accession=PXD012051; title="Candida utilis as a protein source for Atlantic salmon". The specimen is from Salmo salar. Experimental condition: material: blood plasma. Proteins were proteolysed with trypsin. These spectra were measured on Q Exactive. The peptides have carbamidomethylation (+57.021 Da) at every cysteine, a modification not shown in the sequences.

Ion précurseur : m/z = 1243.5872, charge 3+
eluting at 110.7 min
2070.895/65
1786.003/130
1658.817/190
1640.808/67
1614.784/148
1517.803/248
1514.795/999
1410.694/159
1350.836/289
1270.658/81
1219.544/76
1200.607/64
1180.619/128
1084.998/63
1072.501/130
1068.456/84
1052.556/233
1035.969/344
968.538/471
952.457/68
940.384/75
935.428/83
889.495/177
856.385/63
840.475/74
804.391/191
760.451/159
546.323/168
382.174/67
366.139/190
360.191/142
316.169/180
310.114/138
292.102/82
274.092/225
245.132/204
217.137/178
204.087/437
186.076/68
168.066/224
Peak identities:
* 804.391 = y7
* 935.428 = y8 +M
* 1072.501 = y9 +H
* 1219.544 = y10 +F
* 2070.895 = y18
* 1035.969 = y18(2+)
* 840.475 = b7
* 968.538 = b8 +Q
* 1180.619 = b10 +PD
* 1410.694 = b12 +TE
* 1658.817 = b14 +FT
* 1640.808 = b14-H2O
Interpretation: RPCILSIQPDTEFTPPELDANDFHMGPELCTK
Assignment confidence: highly likely, 90%
Modifications: only the fixed ones; Chemical formula: C162H250N42O53S3; Precursor error: +2.1 ppm; Share of listed intensity explained: 28%; Cleavages seen: 9 of 31; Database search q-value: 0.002; Species: Salmo salar; Stretches of unproven order: R1-I7, P9-D10, T11-E12, F13-T14, P15-D22, G26-K32